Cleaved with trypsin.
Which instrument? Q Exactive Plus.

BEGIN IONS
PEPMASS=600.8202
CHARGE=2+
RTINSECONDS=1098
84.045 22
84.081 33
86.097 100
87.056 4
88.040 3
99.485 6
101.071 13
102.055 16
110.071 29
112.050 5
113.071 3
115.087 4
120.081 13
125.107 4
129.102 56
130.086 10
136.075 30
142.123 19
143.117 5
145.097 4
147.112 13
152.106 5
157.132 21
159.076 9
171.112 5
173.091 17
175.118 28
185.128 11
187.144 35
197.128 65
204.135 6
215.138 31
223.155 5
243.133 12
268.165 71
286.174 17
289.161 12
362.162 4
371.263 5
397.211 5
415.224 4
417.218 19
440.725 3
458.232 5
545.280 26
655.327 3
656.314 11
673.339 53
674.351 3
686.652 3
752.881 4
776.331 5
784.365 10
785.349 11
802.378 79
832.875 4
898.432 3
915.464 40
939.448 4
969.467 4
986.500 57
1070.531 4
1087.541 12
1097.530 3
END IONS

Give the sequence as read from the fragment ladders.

The 2+ precursor at m/z 600.8202 corresponds to a neutral mass of 1199.626 Da.

y series read C-terminus first; origin at water plus a proton (19.018):
y1 175.118: +156.100 = R
y2 289.161: +114.043 = N
y3 417.218: +128.057 = Q
y4 545.280: +128.062 = Q
y5 673.339: +128.059 = Q
y6 802.378: +129.039 = E
y7 915.464: +113.086 = L/I
y8 986.500: +71.036 = A
y9 1087.541: +101.041 = T
Beyond the last y ion, up to the whole peptide (MH+): 113.09 = L/I

b series, read from the N-terminus, beginning at a proton (1.007):
b2 215.138: +214.131 = a gap (could be L/I + T, in either order)
b3 286.174: +71.036 = A

The peptide comes out as LTALEQQQNR, calculated mass 1199.626 Da. The ladders do not distinguish L from I.

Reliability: 0.99
Peak assignments:
175.118: y1
289.161: y2
417.218: y3
545.280: y4
673.339: y5
802.378: y6
915.464: y7
458.232: y7++
986.500: y8
1087.541: y9
215.138: b2
286.174: b3
656.314: y5-NH3
784.365: y6-H2O
785.349: y6-NH3
898.432: y7-NH3
969.467: y8-NH3
1070.531: y9-NH3
197.128: b2-H2O
268.165: b3-H2O
187.144: a2
145.097: internal-TA-CO
157.132: internal-AL-CO
173.091: internal-TA
185.128: internal-AL
243.133: internal-LE
84.045: imm. E-H2O
86.097: imm. L/I
87.056: imm. N
101.071: imm. Q
102.055: imm. E